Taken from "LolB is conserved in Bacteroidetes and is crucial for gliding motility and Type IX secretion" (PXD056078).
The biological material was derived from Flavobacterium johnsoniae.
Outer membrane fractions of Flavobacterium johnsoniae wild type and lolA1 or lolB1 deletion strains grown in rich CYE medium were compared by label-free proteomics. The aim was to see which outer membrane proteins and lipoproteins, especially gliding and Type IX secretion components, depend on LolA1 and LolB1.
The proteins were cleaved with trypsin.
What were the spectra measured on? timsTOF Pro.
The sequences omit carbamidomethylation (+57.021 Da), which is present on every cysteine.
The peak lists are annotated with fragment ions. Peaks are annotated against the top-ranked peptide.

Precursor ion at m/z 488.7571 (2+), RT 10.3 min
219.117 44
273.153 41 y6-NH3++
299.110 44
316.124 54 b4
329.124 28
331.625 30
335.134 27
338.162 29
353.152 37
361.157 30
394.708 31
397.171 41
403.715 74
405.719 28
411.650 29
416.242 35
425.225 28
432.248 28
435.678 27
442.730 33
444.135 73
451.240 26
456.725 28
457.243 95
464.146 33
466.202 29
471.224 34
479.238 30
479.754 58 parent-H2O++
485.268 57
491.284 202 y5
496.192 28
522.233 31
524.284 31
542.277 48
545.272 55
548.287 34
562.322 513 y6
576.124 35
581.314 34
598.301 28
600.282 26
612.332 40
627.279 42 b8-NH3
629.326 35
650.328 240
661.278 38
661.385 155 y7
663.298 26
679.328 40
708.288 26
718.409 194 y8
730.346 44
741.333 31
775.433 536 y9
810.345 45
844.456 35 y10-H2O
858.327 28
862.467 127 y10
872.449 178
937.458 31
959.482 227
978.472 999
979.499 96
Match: NSGGVATGVSK
Estimated probability: 99%
Next best: none
Modifications: none; Calculated monoisotopic mass: 975.4985 Da; Bonds covered: 6 of 10; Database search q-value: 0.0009; Species: Flavobacterium johnsoniae; Neutral mass: 975.500 Da; Peptide ends: one end was not made by the enzyme; Order not shown by the fragments: T7-K11